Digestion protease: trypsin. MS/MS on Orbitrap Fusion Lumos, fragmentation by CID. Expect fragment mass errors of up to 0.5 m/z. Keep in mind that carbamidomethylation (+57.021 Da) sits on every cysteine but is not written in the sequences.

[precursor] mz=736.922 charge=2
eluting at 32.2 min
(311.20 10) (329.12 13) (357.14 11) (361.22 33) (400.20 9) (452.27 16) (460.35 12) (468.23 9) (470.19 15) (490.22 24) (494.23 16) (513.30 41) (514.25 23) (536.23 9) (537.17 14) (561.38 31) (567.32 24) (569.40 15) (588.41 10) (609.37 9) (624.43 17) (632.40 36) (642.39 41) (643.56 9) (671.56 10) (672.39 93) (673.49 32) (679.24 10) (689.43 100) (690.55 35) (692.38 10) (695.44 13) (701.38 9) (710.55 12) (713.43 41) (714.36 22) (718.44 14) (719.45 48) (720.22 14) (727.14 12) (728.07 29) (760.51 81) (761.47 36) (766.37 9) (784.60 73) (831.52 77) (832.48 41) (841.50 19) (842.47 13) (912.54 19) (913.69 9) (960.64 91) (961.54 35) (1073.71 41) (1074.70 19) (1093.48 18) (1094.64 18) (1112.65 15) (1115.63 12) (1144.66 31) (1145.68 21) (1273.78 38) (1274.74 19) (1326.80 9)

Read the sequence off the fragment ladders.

Taking the precursor at m/z 736.922 with its charge of 2+, we get a neutral mass of 1471.829 Da.

y series | from C-terminus | start H2O + H+ (19.018):
y ion 361.22: +342.20 = a gap (could be R + W, in either order)
y ion 460.35: +99.13 = V
y ion 561.38: +101.03 = T
y ion 632.40: +71.02 = A
y ion 689.43: +57.03 = G
y ion 760.51: +71.08 = A
y ion 831.52: +71.01 = A
y ion 960.64: +129.12 = E
y ion 1073.71: +113.07 = L/I
y ion 1144.66: +70.95 = A
y ion 1273.78: +129.12 = E
Taking the last y ion from MH+ leaves 199.06 = a gap (could be A + K/Q, in either order)

From the N-terminus, the b series, with one proton (1.007) as its origin:
b ion 329.12: +328.11 = a gap of unknown composition
b ion 400.20: +71.08 = A
b ion 513.30: +113.10 = L/I
b ion 642.39: +129.09 = E
b ion 713.43: +71.04 = A
b ion 784.60: +71.17 = A
b ion 841.50: +56.90 = G
b ion 912.54: +71.04 = A
b ion 1112.65: +200.11 = a gap (could be A + E, or L/I + S, or T + V, in either order)
b ion 1326.80: +214.15 = a gap (could be D + V, or L/I + T, in either order)
Last b ion to whole peptide (MH+, less water): 128.03 = K/Q

Partial sequence: <199.06>EALEAAGATV<214.15>(K/Q). L = Leu or Ile.

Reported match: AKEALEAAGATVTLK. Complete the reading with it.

Gap 199.06 -> AK (199.132)
Gap 214.15 -> TL (214.132)
Its calculated mass is 1471.825 Da, and the precursor gives 1471.829.

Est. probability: 99%
Peak assignments: 689.43 y7; 960.64 y10; 760.51 y8; 831.52 y9; 784.60 b8; 713.43 b7; 642.39 b6; 1073.71 y11; 513.30 b5; 832.48 y9 isotope; 1273.78 y13; 761.47 y8 isotope; 632.40 y6; 690.55 y7 isotope; 961.54 y10 isotope; 361.22 y3; 1144.66 y12; 561.38 y5; 728.07 prec-H2O(2+); 714.36 b7 isotope; 1145.68 y12 isotope; 912.54 b10; 1074.70 y11 isotope; 841.50 b9; 1274.74 y13 isotope; 624.43 b6-H2O; 1112.65 b12; 842.47 b9 isotope; 695.44 b7-H2O; 329.12 b3; 460.35 y4; 311.20 b3-H2O; 400.20 b4; 643.56 b6 isotope; 701.38 y14(2+); 913.69 b10 isotope; 766.37 b8-H2O; 1326.80 b14